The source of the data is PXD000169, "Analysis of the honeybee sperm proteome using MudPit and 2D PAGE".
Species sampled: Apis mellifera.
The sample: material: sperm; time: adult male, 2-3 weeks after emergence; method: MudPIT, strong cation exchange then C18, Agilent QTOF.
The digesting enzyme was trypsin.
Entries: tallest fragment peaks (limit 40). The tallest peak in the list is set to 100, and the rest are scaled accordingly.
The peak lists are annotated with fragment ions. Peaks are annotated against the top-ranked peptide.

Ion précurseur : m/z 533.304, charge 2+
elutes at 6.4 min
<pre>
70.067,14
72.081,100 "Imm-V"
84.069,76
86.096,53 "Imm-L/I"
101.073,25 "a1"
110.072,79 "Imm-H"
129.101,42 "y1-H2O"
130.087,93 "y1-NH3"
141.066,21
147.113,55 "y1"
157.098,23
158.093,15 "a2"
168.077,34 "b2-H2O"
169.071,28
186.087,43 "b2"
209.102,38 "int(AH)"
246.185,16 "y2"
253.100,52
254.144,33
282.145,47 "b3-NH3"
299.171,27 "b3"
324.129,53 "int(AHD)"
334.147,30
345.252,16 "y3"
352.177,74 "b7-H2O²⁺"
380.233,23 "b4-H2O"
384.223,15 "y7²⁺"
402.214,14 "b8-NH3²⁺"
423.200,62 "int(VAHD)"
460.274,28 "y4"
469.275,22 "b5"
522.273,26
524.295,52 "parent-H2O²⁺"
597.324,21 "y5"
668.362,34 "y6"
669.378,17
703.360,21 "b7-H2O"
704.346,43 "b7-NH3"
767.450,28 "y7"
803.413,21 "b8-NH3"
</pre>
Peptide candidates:
1. QGIVAHDVVK: 0.99
PTMs: none
Formula: C47H80N14O14
Calculated monoisotopic mass: 1064.5978 Da
Explained intensity: 79%
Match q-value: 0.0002
From protein: Triokinase/FMN cyclase (413697, A0A7M7R9E1)
Residues: 319-328
Peptide ends: one end was not made by the enzyme